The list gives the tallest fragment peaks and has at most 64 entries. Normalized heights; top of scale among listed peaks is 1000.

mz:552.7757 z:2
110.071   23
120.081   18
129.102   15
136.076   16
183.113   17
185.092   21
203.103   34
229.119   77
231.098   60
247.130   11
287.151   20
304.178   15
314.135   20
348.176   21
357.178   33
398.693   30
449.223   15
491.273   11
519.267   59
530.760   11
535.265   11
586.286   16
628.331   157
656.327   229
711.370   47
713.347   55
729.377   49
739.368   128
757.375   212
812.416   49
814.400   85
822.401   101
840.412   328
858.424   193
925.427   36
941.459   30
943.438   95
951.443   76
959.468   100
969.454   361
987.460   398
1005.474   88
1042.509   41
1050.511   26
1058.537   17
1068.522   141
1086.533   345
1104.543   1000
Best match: FRSQHTTEV [confident]
Theoretical neutral mass: 1103.5360 Da; Precursor error: +0.8 ppm; Matched intensity: 72%; Protein match: Integrin alpha-4 (ITGA4, P13612); Residues: 260-268; Protein's organism: Homo sapiens
Interpreted peaks: 247.130 y2, 348.176 y3, 449.223 y4, 586.286 y5, 304.178 b2, 519.267 b4, 656.327 b5, 757.375 b6, 858.424 b7, 987.460 b8, 229.119 y2-H2O, 287.151 b2-NH3, 739.368 b6-H2O, 840.412 b7-H2O, 969.454 b8-H2O, 491.273 a4, 628.331 a5, 729.377 a6, 959.468 a8, 1104.543 prec, 185.092 internal TT-H2O, 203.103 internal TT, 231.098 internal TE, 110.071 H immonium, 120.081 F immonium

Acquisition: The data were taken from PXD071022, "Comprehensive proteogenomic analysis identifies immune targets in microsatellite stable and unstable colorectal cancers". Organism: Homo sapiens. Peptides analyzed as is, no protease digest. The spectra were recorded on Orbitrap Ascend.